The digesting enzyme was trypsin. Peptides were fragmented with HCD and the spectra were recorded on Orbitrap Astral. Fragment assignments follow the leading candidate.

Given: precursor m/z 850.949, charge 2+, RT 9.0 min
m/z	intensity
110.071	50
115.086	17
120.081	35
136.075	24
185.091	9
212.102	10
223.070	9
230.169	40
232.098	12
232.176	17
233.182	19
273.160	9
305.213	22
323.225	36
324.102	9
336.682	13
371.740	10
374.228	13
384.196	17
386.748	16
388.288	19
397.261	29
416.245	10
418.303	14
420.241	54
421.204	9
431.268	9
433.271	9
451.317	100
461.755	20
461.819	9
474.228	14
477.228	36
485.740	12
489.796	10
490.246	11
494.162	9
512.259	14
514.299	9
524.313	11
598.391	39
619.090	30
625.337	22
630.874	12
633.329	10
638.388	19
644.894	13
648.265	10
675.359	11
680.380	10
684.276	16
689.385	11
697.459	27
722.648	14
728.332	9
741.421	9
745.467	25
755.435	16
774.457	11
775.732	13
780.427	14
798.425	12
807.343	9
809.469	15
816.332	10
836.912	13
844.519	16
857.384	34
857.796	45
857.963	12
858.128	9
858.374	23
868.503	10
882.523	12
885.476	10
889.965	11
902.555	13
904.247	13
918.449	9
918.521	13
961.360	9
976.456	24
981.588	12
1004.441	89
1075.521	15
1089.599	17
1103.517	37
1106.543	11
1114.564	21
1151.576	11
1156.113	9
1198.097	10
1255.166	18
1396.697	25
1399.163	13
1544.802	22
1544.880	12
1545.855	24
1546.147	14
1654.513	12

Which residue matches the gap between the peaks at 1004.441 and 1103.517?
A difference of 99.076 is observed; it matches valine (V), residue mass 99.068.

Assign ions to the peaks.
451.317: y1 | 1004.441: b5 | 420.241: b1 | 598.391: y2 | 1103.517: b6 | 120.081: F immonium | 857.384: b4 | 697.459: y3 | 976.456: a5 | 136.075: Y immonium | 305.213: whole tag | 844.519: y4 | 1075.521: a6

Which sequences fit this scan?
(tmtpro)-DYC(cam)NFVFK(tmtpro) 98%

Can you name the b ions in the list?
b1, b4, b5 and b6.

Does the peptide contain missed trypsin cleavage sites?
None.